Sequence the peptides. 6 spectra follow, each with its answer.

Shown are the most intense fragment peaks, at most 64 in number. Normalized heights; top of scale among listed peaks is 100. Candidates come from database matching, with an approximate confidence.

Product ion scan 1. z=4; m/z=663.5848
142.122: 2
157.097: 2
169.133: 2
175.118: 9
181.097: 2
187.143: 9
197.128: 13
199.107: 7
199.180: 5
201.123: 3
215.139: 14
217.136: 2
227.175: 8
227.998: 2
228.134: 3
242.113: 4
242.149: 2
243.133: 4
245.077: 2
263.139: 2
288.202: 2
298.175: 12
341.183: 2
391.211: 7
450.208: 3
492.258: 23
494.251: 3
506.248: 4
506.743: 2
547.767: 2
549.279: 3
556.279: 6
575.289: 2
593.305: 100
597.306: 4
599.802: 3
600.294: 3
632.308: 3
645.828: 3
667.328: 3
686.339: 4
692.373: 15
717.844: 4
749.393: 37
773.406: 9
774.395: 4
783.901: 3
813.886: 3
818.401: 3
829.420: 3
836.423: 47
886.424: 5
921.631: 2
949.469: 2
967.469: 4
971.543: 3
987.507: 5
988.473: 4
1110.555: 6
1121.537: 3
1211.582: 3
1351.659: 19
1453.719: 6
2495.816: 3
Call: LTTPTYGDLNHLVSATMSGVTTCLR
Match probability: 90%
Modified residues: none; Share of listed intensity explained: 65%
Fragment assignments: int GV = 157.10 | y(1) = 175.12 | int TP-H2O = 181.10 | a(2) = 187.14 | b(2)-H2O = 197.13 | int TP = 199.11 | int VT = 201.12 | b(2) = 215.14 | int LN = 228.13 | y(2) = 288.20 | b(3)-H2O = 298.18 | y(3) = 391.21 | y(4) = 492.26 | y(5)-H2O = 575.29 | y(5) = 593.31 | y(6) = 692.37 | y(7) = 749.39 | y(8) = 836.42 | y(9) = 967.47 | y(11)-H2O = 1121.54

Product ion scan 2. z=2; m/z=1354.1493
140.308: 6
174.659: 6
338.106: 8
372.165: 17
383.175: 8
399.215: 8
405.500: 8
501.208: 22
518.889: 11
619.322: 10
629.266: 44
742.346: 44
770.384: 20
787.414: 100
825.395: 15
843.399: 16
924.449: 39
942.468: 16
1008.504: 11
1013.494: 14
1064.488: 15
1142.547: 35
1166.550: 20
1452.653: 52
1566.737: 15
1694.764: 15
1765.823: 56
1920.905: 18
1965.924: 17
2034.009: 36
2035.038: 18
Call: AYHEQLTVAEITNACFEPANQMVK
Match probability: 99%
Modified residues: none; Share of listed intensity explained: 79%
Fragment assignments: b(3) = 372.17 | b(4) = 501.21 | y(5) = 619.32 | b(5) = 629.27 | b(6) = 742.35 | y(7)-NH3 = 770.38 | y(7) = 787.41 | b(7)-H2O = 825.40 | b(7) = 843.40 | b(8)-H2O = 924.45 | b(8) = 942.47 | b(9) = 1013.49 | b(10) = 1142.55 | y(10) = 1166.55 | y(13) = 1452.65 | y(15) = 1694.76 | y(16) = 1765.82 | b(17) = 1920.91 | y(18) = 1965.92

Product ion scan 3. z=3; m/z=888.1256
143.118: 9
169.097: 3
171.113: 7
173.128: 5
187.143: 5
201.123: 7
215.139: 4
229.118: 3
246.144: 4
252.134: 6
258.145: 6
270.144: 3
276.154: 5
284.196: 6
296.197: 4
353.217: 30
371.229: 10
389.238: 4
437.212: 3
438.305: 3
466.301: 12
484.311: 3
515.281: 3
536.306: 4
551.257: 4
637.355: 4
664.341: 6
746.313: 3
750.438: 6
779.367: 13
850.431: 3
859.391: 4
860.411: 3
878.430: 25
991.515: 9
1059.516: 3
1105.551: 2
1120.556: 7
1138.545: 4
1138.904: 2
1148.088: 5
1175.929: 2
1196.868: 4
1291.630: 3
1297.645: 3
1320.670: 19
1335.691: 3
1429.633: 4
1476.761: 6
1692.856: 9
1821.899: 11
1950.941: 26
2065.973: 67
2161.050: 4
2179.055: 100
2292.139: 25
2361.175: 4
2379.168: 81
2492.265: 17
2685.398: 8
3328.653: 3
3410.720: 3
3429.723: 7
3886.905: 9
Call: GIISILDEECLRPGEATDLTFLEK
Match probability: 99%
Modified residues: none; Share of listed intensity explained: 74%
Fragment assignments: a(2) = 143.12 | b(2) = 171.11 | int IS-CO = 173.13 | int LT-CO = 187.14 | int IS = 201.12 | int LT = 215.14 | int LD = 229.12 | y(2)-H2O = 258.15 | y(2) = 276.15 | b(3) = 284.20 | b(4)-H2O = 353.22 | b(4) = 371.23 | y(3) = 389.24 | b(5)-H2O = 466.30 | b(5) = 484.31 | y(4) = 536.31 | y(5) = 637.36 | y(6) = 750.44 | y(12) = 1320.67 | y(13) = 1476.76 | y(15) = 1692.86 | y(16) = 1821.90 | y(17) = 1950.94 | y(18) = 2065.97 | y(19)-H2O = 2161.05 | y(19) = 2179.06 | y(20) = 2292.14 | y(21)-H2O = 2361.18 | y(21) = 2379.17 | y(22) = 2492.27

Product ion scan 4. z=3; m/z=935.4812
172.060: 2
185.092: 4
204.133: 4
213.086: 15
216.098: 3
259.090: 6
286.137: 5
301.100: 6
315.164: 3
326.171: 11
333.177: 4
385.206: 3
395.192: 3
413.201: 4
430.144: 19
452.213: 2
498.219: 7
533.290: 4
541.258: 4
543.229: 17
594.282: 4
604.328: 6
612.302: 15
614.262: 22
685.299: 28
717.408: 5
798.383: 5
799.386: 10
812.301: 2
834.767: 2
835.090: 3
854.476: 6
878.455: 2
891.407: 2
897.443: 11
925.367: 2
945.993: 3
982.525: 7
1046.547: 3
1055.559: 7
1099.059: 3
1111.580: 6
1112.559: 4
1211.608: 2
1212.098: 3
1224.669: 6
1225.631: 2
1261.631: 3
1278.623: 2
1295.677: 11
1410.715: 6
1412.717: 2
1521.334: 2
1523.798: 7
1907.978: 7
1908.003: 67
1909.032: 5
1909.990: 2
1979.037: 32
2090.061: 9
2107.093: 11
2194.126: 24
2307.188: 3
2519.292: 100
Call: GDIPDLSQAPSSLLDALEQHLASLEGK
Match probability: 99%
Modified residues: none; Share of listed intensity explained: 65%
Fragment assignments: int PS = 185.09 | y(2) = 204.13 | int PD = 213.09 | int SQ = 216.10 | b(3) = 286.14 | y(3)-H2O = 315.16 | int DIP = 326.17 | y(3) = 333.18 | int PSSL = 385.21 | int PDLS = 413.20 | b(5) = 498.22 | y(5) = 533.29 | int PDLSQ = 541.26 | y(6) = 604.33 | y(7) = 717.41 | y(8) = 854.48 | y(18)-NH3++ = 945.99 | y(9) = 982.53 | y(10) = 1111.58 | y(23)++ = 1211.61 | y(11) = 1224.67 | y(12) = 1295.68 | y(13) = 1410.72 | y(14) = 1523.80 | y(18) = 1908.00 | y(19) = 1979.04 | y(20)-NH3 = 2090.06 | y(20) = 2107.09 | y(21) = 2194.13 | y(22) = 2307.19 | y(24) = 2519.29

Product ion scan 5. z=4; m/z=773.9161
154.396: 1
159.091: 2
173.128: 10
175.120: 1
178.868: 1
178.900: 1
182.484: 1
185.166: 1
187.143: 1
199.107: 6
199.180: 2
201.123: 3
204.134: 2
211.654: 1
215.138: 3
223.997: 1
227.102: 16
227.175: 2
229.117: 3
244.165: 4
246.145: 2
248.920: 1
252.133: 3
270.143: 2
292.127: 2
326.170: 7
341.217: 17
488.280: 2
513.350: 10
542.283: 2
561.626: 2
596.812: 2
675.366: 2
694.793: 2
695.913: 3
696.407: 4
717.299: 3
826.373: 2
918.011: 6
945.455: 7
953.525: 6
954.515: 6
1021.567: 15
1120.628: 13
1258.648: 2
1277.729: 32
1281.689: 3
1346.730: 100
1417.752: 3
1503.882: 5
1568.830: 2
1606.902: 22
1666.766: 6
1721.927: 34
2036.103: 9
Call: KDGNASGTTLLEALDCILPPTRPTDKPLR
Match probability: 90%
Modified residues: none; Share of listed intensity explained: 36%
Fragment assignments: y(1) = 175.12 | b(2)-NH3 = 227.10 | y(4) = 513.35 | y(12)++ = 695.91 | y(16)++ = 918.01 | b(10) = 945.46 | y(17)++ = 953.53 | b(13) = 1258.65 | y(11) = 1277.73 | y(13) = 1503.88 | y(14) = 1606.90 | y(15) = 1721.93

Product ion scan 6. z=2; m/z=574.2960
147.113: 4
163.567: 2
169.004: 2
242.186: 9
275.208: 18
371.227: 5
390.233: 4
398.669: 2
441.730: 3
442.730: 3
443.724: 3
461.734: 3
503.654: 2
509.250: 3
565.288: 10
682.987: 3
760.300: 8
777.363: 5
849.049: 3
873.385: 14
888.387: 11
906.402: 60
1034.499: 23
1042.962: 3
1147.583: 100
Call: LKEEEEDKK
Match probability: 99%
Modified residues: none; Share of listed intensity explained: 87%
Fragment assignments: y(1) = 147.11 | b(2) = 242.19 | y(2) = 275.21 | b(3) = 371.23 | y(3) = 390.23 | precursor-H2O++ = 565.29 | y(6) = 777.36 | b(7) = 873.39 | y(7)-H2O = 888.39 | y(7) = 906.40 | y(8) = 1034.50 | precursor = 1147.58

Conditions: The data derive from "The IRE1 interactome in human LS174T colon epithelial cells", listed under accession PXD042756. The sample analysed here came from Homo sapiens. Affinity purification mass spectrometry in LS174T colon epithelial cells compared interaction partners of FLAG-tagged IRE1beta and IRE1alpha against empty-vector control cells. Transgene expression was induced with doxycycline, with three pulldown repeats per condition. The digesting enzyme was trypsin. Tandem mass spectra were obtained on Q Exactive. Peaks come from MaxQuant's processed lists, in which most multiply charged fragments are given as 1+.